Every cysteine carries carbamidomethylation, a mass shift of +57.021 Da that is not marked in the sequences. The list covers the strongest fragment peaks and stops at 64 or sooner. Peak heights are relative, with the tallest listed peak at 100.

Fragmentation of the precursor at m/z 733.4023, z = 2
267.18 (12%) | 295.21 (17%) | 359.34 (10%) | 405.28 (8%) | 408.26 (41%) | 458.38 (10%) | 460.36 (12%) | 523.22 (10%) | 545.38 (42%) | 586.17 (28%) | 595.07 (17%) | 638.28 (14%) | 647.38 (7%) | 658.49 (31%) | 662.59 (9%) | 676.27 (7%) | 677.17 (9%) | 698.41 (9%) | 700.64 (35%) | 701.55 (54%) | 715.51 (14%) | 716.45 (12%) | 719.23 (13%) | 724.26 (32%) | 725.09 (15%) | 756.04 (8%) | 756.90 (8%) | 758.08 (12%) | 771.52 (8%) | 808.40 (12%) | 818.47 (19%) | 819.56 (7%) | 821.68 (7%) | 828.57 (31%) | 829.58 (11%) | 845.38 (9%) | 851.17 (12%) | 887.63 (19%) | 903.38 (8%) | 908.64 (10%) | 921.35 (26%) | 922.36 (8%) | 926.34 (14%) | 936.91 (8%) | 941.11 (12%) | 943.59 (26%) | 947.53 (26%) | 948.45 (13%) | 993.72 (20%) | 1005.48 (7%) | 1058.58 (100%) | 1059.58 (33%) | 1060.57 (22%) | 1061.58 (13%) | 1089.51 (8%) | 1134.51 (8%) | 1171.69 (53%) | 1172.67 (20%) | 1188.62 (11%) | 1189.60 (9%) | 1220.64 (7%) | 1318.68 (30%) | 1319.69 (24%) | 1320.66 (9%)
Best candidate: M(ox)FIDDGLISVIVK - 99%
Formula: C67H112N14O20S
Calculated monoisotopic mass: 1464.7898 Da
Mass error: +0.2 ppm
Bond coverage: 11 of 12
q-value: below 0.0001
Observed mass: 1464.790 Da
Peak labels:
m/z 267.18: a2
m/z 295.21: b2
m/z 359.34: y3
m/z 408.26: b3
m/z 458.38: y4
m/z 523.22: b4
m/z 545.38: y5
m/z 638.28: b5
m/z 658.49: y6
m/z 677.17: b6-H2O
m/z 724.26: prec-H2O 2+
m/z 771.52: y7
m/z 808.40: b7
m/z 828.57: y8
m/z 829.58: y8 isotope
m/z 903.38: b8-H2O
m/z 921.35: b8
m/z 922.36: b8 isotope
m/z 943.59: y9
m/z 1058.58: y10
m/z 1059.58: y10 isotope
m/z 1089.51: b10-H2O
m/z 1171.69: y11
m/z 1172.67: y11 isotope
m/z 1220.64: b11
m/z 1318.68: y12

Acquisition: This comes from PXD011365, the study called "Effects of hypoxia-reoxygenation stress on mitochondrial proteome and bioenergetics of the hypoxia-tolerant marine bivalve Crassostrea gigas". The biological source of the sample is Magallana gigas. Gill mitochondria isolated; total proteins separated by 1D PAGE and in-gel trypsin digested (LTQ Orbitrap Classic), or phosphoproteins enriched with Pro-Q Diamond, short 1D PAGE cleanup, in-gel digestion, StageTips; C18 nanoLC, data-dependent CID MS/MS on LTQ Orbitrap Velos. The sample: material: gill mitochondria; extract: phosphoprotein-enriched mitochondrial proteins. Enzyme used for proteolysis: trypsin. Low-resolution MS/MS; allow 0.5 m/z on fragment masses.